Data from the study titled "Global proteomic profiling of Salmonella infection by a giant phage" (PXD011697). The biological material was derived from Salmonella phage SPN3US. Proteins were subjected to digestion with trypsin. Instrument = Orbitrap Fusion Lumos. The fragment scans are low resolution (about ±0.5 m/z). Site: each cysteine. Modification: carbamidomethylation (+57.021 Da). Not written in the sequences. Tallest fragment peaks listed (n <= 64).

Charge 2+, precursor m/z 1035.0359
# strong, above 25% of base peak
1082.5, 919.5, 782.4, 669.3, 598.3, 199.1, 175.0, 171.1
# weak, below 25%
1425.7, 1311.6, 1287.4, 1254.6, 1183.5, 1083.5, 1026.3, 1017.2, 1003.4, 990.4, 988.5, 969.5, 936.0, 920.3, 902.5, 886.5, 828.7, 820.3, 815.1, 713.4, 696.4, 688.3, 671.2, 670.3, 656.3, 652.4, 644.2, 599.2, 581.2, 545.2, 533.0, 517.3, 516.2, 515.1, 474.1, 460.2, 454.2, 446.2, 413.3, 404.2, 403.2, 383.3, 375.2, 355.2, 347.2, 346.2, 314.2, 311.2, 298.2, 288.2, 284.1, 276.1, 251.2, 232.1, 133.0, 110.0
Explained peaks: 110.0 (imm H) | 171.1 (a2) | 175.0 (y1) | 199.1 (b2) | 288.2 (y2) | 298.2 (b3) | 413.3 (b4) | 545.2 (a5) | 581.2 (y5-NH3) | 598.3 (y5) | 599.2 (y5+i) | 644.2 (b6) | 652.4 (y6-NH3) | 656.3 (y12²⁺) | 669.3 (y6) | 670.3 (y6+i) | 713.4 (y13²⁺) | 782.4 (y7) | 886.5 (y16²⁺ or b9) | 902.5 (y8-NH3) | 919.5 (y8) | 920.3 (y8+i) | 936.0 (y17²⁺) | 969.5 (b10-H2O) | 1082.5 (y9) | 1083.5 (y9+i) | 1183.5 (y10) | 1254.6 (y11) | 1287.4 (b12) | 1311.6 (y12) | 1425.7 (y13)
Sequences that fit:
1) VVVDCANGATYHIAPNVLR - high
PTMs: only the fixed ones; Theoretical neutral mass: 2068.0524 Da; Intensity explained: 72%; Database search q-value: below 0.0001; Precursor neutral mass: 2068.057 Da; Order not fixed by the main ion series: C5-A6, P15-V17